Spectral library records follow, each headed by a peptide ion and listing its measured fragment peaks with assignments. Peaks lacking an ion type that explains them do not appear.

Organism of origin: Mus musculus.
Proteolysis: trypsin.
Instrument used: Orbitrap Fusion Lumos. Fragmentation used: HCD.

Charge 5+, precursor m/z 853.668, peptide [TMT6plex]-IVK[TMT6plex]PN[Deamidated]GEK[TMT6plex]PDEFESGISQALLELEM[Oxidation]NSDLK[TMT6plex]
120.081 14 imm(F)
216.098 11 SQ internal
230.170 22 whole tag
243.134 10 LE internal
287.135 8 SQA internal
376.276 68 y_1
489.360 46 y_2
506.334 32 b_5++
518.999 12 b_8+++
589.692 14 b_10+++
604.387 26 y_3
681.730 10 b_12+++
691.418 33 y_4
724.743 21 b_13+++
772.762 77 b_15+++
777.994 8 b_8++
788.435 8 y_5-NH3
805.462 31 y_5
810.456 50 b_16+++
839.469 36 b_17+++
882.153 48 b_18+++
884.033 9 b_10++
888.499 24 y_6-CH4SO
905.832 100 b_19+++
943.527 22 b_20+++
952.497 12 y_6
1011.662 10 b_5
1017.543 19 y_7-CH4SO
1081.539 12 y_7
1130.625 14 y_8-CH4SO
1158.637 21 b_15++
1215.181 14 b_16++
1249.687 8 b_17-H2O++
1258.699 11 b_17++
1259.677 9 y_9-CH4SO
1358.244 10 b_19++
Reliability: 0.95